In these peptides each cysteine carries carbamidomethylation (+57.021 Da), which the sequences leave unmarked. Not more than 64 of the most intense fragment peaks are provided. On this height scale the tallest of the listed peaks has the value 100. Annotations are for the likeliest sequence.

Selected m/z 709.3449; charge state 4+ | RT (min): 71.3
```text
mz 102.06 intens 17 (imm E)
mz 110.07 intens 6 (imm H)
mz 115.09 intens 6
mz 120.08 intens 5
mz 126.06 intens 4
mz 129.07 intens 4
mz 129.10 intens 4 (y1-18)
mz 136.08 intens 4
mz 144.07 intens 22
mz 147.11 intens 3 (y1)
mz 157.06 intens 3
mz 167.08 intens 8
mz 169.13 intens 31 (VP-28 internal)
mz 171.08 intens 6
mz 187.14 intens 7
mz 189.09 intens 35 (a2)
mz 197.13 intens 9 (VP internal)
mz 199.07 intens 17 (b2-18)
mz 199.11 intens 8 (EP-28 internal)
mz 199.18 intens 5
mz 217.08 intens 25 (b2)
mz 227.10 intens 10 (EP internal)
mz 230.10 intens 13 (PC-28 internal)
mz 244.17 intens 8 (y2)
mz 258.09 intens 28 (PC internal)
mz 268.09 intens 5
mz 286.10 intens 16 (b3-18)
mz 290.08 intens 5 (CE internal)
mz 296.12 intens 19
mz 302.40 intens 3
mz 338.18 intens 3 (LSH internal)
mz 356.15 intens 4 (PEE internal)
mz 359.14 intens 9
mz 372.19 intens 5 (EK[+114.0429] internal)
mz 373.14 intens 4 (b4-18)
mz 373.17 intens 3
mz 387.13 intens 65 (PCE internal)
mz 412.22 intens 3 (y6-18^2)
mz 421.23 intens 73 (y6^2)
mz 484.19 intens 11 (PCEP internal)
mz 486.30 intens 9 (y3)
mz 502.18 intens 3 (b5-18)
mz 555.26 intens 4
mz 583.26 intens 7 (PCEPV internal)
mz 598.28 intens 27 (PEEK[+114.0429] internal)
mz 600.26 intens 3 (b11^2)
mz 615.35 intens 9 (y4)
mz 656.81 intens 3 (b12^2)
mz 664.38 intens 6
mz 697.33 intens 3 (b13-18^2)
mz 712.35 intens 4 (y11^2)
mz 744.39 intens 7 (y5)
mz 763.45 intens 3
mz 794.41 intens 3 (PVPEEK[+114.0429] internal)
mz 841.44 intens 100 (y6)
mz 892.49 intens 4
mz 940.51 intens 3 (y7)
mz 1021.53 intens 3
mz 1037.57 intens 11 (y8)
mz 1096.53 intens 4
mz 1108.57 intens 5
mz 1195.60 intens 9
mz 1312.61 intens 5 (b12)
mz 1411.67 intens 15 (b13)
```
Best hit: DTSSEEVNLSHIVPCEPVPEEK[+114.0429]PK
Confidence: 99%
Modified residues: a diglycine remnant of ubiquitin on K22 | Mass error: +2.3 ppm | Matched intensity: 80% | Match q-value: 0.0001 | From protein: Spartin (SPART, Q8N0X7) | Location: 391-414 | Organism: Homo sapiens | Measured neutral mass: 2833.350 Da | Residues whose order the peaks leave open: D1-T2, S3-H11, P14-E16

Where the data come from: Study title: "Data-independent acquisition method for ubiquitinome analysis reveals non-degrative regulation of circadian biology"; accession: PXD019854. The sample derives from Homo sapiens. The study develops a data-independent acquisition workflow for antibody-enriched diGly (ubiquitin remnant) peptides and applies it to TNF signaling and the circadian ubiquitinome in human cell lines. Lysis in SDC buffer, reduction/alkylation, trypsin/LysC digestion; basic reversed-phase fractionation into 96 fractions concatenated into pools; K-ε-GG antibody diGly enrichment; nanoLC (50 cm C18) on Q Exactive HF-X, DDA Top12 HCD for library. Proteolysis was carried out with trypsin. For these spectra the fragmentation method was HCD.